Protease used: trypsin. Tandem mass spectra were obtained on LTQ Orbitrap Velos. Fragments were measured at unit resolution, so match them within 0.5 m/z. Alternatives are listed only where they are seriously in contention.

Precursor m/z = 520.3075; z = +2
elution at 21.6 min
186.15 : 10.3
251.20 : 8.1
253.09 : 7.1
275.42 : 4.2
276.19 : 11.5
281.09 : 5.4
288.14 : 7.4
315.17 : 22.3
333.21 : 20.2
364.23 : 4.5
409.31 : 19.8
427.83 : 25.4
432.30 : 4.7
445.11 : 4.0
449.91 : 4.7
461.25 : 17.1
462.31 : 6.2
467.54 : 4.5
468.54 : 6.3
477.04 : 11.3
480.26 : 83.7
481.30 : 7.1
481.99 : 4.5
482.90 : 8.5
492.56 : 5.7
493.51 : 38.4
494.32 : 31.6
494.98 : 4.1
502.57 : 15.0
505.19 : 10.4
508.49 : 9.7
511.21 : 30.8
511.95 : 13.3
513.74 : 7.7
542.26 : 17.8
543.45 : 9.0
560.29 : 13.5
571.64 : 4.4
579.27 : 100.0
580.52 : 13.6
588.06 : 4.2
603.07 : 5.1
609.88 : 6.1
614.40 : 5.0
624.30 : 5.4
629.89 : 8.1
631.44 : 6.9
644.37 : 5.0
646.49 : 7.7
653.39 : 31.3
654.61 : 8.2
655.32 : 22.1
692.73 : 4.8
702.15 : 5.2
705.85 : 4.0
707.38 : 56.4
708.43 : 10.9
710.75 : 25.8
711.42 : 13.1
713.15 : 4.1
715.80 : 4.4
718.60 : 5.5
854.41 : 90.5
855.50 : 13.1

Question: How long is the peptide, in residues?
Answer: 9 residues long.

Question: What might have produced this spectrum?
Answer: GKFKVASFR, high, 99%

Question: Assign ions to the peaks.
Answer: 186.15 [b(2)], 315.17 [b(3)-H2O], 333.21 [b(3)], 409.31 [y(3)], 427.83 [y(7) 2+], 461.25 [b(4)], 462.31 [b(4) iso1], 480.26 [y(4)], 481.30 [y(4) iso1], 482.90 [y(8)-H2O 2+], 511.21 [precursor-H2O 2+], 542.26 [b(5)-H2O], 560.29 [b(5)], 579.27 [y(5)], 614.40 [b(6)-NH3], 631.44 [b(6)], 707.38 [y(6)], 708.43 [y(6) iso1], 854.41 [y(7)], 855.50 [y(7) iso1]

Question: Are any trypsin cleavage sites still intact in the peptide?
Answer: n = 2; after K2 and K4.

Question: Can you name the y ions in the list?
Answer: y3, y4, y5, y6 and y7.

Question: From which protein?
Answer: Phosphatidylethanolamine-binding protein 1 (PEBP1, P30086), residues 147 to 155.

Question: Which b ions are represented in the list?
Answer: b2, b3, b4, b5 and b6.